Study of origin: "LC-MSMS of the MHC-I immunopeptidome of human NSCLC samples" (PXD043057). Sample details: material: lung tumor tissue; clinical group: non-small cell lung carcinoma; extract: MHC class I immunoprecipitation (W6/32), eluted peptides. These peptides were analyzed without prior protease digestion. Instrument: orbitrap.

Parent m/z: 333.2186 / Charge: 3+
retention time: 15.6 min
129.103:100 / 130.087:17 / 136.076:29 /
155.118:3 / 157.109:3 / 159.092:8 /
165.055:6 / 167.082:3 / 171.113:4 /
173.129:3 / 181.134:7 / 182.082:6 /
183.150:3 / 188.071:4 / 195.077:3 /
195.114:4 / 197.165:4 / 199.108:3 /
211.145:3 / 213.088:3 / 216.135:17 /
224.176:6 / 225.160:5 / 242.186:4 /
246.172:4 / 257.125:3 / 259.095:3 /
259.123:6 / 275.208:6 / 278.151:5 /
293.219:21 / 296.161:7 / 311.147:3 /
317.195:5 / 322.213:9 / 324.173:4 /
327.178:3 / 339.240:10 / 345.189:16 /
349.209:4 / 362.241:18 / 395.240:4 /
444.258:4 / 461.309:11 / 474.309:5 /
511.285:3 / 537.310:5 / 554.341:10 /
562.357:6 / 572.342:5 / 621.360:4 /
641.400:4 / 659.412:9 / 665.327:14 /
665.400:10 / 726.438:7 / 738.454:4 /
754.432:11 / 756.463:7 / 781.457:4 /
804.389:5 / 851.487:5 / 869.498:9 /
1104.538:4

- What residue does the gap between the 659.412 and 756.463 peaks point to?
  Taking the difference yields 97.051, in agreement with proline (P), residue mass 97.053.

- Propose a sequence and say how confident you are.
  1) KLPPTVSKK (confident)

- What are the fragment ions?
  275.21	y2
362.24	y3
461.31	y4
562.36	y5
659.41	y6
756.46	y7
242.19	b2
339.24	b3
129.10	y1-H2O
130.09	y1-NH3
641.40	y6-H2O
738.45	y7-H2O
224.18	b2-H2O
225.16	b2-NH3
322.21	b3-NH3
278.15	PPT-H2O internal
296.16	PPT internal

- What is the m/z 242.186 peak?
  m/z 242.186 = b2; the first 2 residues (KL), charge 1+.